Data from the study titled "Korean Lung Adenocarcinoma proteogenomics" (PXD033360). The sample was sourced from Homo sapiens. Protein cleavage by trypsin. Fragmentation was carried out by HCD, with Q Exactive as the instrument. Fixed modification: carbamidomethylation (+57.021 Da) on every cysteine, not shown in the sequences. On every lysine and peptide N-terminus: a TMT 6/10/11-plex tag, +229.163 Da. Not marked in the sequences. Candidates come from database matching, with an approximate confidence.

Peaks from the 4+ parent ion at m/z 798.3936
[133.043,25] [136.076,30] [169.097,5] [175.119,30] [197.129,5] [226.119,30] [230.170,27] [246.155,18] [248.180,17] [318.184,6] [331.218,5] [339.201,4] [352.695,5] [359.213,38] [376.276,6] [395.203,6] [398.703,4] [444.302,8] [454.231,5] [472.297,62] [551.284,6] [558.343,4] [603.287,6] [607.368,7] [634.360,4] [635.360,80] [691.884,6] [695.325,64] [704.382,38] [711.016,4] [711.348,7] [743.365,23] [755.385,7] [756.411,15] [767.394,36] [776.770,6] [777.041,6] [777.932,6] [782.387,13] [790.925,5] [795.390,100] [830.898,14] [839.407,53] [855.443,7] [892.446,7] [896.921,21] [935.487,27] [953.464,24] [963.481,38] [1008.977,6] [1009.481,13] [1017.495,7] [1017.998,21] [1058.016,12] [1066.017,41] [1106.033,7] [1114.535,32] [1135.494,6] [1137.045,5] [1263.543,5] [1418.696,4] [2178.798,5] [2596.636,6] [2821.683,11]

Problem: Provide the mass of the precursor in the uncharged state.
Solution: 3189.545 Da. Working: subtract the proton mass 1.00728 from the m/z, then multiply by 4.

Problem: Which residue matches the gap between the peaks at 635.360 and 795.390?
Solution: Taking the difference yields 160.030, in agreement with cysteine (C) with carbamidomethylation, residue mass 160.031.

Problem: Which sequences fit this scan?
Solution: EIYCPAPPQIDNGIIQGERDHYGYR (secure)

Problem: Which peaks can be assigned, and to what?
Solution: b4 (795.390) | b3 (635.360) | y5 (695.325) | b2 (472.297) | y14^2 (839.407) | y18^2 (1066.017) | b6 (963.481) | b1 (359.213) | a4 (767.394) | y19^2 (1114.535) | Y immonium (136.076) | internal-PQ (226.119) | y1 (175.119) | a6 (935.487) | whole tag (230.170) | C(cam) immonium (133.043) | y16^2 (953.464) | y19^3 (743.365) | y15^2 (896.921) | y14-NH3^2 (830.898) | y13^2 (782.387) | y17-NH3^2 13C (1009.481) | a2 (444.302) | b5 (892.446) | y19-NH3^2 (1106.033) | y18^3 13C (711.348) | y17^2 (1017.495) | a3 (607.368) | y17-NH3^2 (1008.977) | internal-PPQID (551.284) | y3 (395.203) | y9-NH3 (1135.494) | internal-PQID (454.231) | a1 (331.218) | internal-PA (169.097) | y10-NH3 (1263.543) | internal-PQI (339.201) | y18^3 (711.016)